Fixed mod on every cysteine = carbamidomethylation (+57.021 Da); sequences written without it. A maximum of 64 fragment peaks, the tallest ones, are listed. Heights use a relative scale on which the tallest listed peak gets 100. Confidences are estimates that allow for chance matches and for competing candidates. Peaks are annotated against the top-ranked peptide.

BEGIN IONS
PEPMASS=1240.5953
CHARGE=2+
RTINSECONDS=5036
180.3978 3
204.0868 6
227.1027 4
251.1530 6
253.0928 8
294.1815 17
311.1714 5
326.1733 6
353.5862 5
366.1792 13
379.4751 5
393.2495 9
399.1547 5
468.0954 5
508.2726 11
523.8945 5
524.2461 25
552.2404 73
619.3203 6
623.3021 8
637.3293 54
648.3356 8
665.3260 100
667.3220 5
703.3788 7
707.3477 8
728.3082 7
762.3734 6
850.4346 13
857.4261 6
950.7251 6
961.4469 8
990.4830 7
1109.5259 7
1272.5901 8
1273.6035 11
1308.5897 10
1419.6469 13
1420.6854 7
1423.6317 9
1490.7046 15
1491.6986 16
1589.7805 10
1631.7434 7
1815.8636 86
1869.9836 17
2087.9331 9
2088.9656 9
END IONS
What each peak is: 227.1027 internal PE, 253.0928 internal DH, 294.1815 y2, 326.1733 internal PEV, 366.1792 internal LDH, 393.2495 y3, 508.2726 y4, 524.2461 a5, 552.2404 b5, 623.3021 y5, 637.3293 a6, 665.3260 b6, 762.3734 b7, 850.4346 y8, 961.4469 y9-NH3, 990.4830 b9, 1109.5259 y10, 1272.5901 y11, 1273.6035 y11 13C, 1419.6469 y12, 1490.7046 y13, 1491.6986 y13 13C, 1589.7805 y14, 1815.8636 y16, 2087.9331 b19
Peptide matches:
- GELDHLPEVAFYMQGGIDDVFK - 0.99
Intensity explained: 78%

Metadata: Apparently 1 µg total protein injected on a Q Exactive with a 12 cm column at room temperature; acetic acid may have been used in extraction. Protein cleavage by trypsin. Frag. method: HCD.